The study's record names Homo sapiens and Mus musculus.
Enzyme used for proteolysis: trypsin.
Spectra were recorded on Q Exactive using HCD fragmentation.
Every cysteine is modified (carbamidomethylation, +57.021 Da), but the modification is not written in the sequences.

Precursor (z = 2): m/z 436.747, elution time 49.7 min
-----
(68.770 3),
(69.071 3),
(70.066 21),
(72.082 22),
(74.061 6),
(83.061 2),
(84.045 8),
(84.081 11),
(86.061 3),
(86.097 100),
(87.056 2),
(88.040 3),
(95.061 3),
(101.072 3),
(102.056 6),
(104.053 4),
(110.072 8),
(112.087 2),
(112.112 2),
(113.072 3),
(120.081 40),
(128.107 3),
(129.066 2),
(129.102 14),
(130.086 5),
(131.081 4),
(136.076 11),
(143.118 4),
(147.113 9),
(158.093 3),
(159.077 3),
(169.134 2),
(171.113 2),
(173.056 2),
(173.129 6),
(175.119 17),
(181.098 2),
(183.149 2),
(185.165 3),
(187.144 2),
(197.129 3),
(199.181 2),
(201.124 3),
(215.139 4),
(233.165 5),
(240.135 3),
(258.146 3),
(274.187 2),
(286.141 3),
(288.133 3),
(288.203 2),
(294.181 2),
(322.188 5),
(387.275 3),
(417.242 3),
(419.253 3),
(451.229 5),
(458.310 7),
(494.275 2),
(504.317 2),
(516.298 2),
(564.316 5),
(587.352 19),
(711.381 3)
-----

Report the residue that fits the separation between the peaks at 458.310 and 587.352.
The spacing of 129.042 matches glutamate (E), whose residue mass is 129.043.

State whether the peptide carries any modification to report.
No.

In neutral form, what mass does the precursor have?
It comes to 871.479 Da, via (m/z − 1.00728) × 2.

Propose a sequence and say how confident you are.
DGIEALVR (99%)

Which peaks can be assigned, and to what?
175.119 y1; 274.187 y2; 387.275 y3; 458.310 y4; 587.352 y5; 294.181 y5²⁺; 173.056 b2; 286.141 b3; 158.093 y1-NH3; 88.040 a1; 258.146 a3; 143.118 internal-GI-CO; 171.113 internal-GI; 72.082 Imm-V; 84.045 Imm-E-H2O; 86.097 Imm-L/I; 102.056 Imm-E; 112.087 Imm-R-NH3